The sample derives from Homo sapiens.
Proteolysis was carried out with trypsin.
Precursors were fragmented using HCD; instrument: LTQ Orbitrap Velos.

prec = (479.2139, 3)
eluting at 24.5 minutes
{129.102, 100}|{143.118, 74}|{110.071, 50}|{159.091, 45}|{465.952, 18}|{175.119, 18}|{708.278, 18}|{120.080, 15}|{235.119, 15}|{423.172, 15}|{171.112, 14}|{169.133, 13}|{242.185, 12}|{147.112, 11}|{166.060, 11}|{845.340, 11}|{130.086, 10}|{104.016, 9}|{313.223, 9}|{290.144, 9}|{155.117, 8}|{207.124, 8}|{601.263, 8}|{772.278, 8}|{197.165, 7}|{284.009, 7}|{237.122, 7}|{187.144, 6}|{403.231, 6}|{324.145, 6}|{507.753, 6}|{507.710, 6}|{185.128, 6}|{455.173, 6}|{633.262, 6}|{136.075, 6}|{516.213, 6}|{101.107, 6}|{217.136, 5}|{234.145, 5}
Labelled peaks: y1 +K = 147.112, y6 = 772.278, y7++ +H = 455.173, y10++ +GIW = 633.262, b2 +AV = 171.112, y1-H2O = 129.102, y1-NH3 = 130.086, y6-CH4SO = 708.278, y7-CH4SO = 845.340, y7-CH4SO++ = 423.172, y10-CH4SO++ = 601.263, a2 = 143.118, K immonium = 101.107, H immonium = 110.071, W immonium = 159.091
Potential peptides:
- AVGIWHC[Carbamidomethyl]GSC[Propionamide]M[Oxidation]K, about even